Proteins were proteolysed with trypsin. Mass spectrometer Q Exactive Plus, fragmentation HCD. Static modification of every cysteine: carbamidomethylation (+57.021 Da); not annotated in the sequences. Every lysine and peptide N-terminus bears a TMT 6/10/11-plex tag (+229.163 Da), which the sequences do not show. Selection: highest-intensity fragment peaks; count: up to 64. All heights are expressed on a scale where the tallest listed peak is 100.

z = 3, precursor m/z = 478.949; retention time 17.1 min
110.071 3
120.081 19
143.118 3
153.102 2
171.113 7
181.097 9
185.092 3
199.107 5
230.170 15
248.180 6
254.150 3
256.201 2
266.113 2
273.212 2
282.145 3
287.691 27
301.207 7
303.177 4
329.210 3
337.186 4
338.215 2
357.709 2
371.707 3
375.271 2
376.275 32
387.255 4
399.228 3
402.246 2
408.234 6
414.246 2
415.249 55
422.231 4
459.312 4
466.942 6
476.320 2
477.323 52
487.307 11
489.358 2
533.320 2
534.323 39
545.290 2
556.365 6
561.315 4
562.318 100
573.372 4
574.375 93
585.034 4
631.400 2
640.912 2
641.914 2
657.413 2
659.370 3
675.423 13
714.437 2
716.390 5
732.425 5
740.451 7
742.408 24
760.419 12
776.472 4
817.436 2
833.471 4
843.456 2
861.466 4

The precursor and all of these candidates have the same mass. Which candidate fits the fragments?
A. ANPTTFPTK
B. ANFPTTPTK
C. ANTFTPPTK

Result: B, ANFPTTPTK. In terms of matched b and y ions, the counts are 7 for A, 13 for B and 7 for C.

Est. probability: 99%
Peak identities: 376.28 [y1] | 477.32 [y2] | 574.38 [y3] | 287.69 [y3++] | 675.42 [y4] | 338.22 [y4++] | 776.47 [y5] | 301.21 [b1] | 415.25 [b2] | 562.32 [b3] | 659.37 [b4] | 760.42 [b5] | 861.47 [b6] | 459.31 [y2-H2O] | 556.37 [y3-H2O] | 657.41 [y4-H2O] | 329.21 [y4-H2O++] | 545.29 [b3-NH3] | 742.41 [b5-H2O] | 843.46 [b6-H2O] | 273.21 [a1] | 387.26 [a2] | 534.32 [a3] | 732.43 [a5] | 833.47 [a6] | 171.11 [internal PT-CO] | 181.10 [internal PT-H2O] | 199.11 [internal PT] | 120.08 [Imm-F] | 230.17 [cleaved tag]